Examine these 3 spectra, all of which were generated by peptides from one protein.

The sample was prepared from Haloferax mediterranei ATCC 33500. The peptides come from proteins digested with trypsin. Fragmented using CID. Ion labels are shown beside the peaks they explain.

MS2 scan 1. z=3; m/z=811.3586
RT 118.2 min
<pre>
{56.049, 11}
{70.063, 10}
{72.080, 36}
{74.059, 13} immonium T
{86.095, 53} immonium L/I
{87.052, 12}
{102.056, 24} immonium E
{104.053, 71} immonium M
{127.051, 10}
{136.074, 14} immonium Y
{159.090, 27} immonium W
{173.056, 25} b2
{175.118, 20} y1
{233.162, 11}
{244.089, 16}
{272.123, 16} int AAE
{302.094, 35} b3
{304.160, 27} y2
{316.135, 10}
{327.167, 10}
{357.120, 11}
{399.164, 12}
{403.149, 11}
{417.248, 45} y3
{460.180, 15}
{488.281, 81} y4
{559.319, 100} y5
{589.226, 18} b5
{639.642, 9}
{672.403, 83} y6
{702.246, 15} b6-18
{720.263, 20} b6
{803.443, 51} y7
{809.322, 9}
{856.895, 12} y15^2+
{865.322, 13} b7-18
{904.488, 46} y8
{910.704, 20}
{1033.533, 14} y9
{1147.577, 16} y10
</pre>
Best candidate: GDEWTMYAAEMNETMLAALER (0.99)

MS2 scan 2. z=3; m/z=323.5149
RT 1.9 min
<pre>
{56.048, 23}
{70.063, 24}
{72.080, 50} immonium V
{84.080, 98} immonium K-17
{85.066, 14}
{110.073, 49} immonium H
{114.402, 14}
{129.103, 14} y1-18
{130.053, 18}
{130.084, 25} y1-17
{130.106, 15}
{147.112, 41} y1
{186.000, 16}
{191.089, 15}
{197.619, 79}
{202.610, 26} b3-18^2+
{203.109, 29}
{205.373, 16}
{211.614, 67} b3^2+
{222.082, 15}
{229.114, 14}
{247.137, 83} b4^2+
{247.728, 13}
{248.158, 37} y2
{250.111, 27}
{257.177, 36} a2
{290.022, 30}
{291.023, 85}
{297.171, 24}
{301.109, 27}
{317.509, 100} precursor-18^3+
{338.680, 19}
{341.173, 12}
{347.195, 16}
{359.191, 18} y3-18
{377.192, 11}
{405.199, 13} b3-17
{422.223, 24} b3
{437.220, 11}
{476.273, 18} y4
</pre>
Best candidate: RQHAVETK (0.98)

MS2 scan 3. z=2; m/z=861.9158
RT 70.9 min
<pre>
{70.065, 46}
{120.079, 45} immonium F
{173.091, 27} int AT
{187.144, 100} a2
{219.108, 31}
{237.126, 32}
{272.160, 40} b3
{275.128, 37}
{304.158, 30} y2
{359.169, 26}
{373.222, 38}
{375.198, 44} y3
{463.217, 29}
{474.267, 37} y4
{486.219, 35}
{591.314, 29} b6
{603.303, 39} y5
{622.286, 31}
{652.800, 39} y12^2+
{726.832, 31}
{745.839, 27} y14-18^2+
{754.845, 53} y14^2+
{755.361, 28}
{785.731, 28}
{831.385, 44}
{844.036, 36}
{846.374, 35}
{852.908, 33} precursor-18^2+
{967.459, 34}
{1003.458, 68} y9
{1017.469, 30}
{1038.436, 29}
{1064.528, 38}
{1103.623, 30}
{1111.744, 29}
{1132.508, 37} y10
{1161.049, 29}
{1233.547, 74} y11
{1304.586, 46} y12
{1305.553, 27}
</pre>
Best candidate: TLGFATEGDIDEVAER (0.99)

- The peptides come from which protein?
  Poly(3-hydroxyalkanoate) polymerase subunit PhaE (phaE, I3R9Z3).

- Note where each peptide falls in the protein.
  GDEWTMYAAEMNETMLAALER (6-26), TLGFATEGDIDEVAER (141-156), RQHAVETK (163-170).

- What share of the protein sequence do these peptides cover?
  25% of the protein: 45 of 182 residues.